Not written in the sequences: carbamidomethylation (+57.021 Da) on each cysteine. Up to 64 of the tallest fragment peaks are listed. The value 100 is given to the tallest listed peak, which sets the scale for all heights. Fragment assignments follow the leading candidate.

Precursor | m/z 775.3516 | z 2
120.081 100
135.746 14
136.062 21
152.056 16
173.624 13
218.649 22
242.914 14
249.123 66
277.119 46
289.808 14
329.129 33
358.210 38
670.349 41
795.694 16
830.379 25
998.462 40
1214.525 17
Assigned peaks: 358.210 is y3 +PNK, 670.349 is y6 +PTN, 830.379 is y7 +C, 998.462 is y9 +PA, 277.119 is b2 +FE, 249.123 is a2, 329.129 is int PAC, 120.081 is imm(F)
Leading candidate: FESTSPACPTNPNK
Certainty: good
Elemental formula: C65H100N18O24S
Calculated monoisotopic mass: 1548.6879 Da
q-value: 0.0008
Observed mass: 1548.689 Da
Order taken from the database: F1-E2, S3-S5, P6-A7, P9-N11, P12-K14

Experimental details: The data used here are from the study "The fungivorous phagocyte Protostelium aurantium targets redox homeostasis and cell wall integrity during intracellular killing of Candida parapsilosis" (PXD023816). The study covers Lodderomyces parapsilosis and Planoprotostelium fungivorum. The sample: material: amoeba trophozoite cytoplasmic granules; medium: 2 mM phosphate buffer with Candida parapsilosis as food; extract: 2% acetic acid extract of membrane pellet, 10 kDa concentrated. Enzymatic digestion was performed using trypsin. Instrument | Q Exactive HF.